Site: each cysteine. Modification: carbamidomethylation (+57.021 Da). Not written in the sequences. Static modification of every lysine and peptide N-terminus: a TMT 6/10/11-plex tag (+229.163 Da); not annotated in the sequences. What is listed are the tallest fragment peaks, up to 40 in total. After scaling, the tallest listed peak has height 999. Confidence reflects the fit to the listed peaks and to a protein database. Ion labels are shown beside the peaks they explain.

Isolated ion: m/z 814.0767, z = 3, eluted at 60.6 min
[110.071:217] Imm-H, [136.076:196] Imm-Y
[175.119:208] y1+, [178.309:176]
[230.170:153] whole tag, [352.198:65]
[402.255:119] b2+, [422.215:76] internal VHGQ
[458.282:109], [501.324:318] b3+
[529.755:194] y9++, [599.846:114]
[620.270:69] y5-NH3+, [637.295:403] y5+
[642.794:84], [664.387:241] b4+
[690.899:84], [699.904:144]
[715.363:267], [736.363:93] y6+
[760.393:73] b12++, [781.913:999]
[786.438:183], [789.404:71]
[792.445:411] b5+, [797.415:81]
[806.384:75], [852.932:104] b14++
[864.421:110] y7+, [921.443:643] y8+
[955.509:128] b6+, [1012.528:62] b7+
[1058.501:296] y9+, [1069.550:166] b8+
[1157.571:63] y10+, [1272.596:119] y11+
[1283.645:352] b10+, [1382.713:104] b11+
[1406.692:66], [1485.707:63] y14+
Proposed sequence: TAVYQYGGVDVHGQVPSYDR [very strong]
PTMs: only the fixed ones
Molecular formula: C106[13C]4H163N28[15N]O34
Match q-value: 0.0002

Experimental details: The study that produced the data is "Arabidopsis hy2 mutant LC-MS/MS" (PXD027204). Sampled organism(s): Arabidopsis thaliana. Seedlings lysed in urea/SDS buffer, FASP digestion, TMT6 labelling, offline pre-fractionation on Ultimate 3000, nano-LC-MS/MS on Orbitrap Fusion Lumos with EASY-nLC; Proteome Discoverer 2.1 and Scaffold Q+. Sample conditions: strain: Col-4; material: seedlings; genotype: wild type; medium: half-strength Murashige and Skoog, 1% sucrose, agar; fraction: 5. Proteolysis was carried out with trypsin. Instrument: Orbitrap Fusion Lumos (fragmentation by HCD).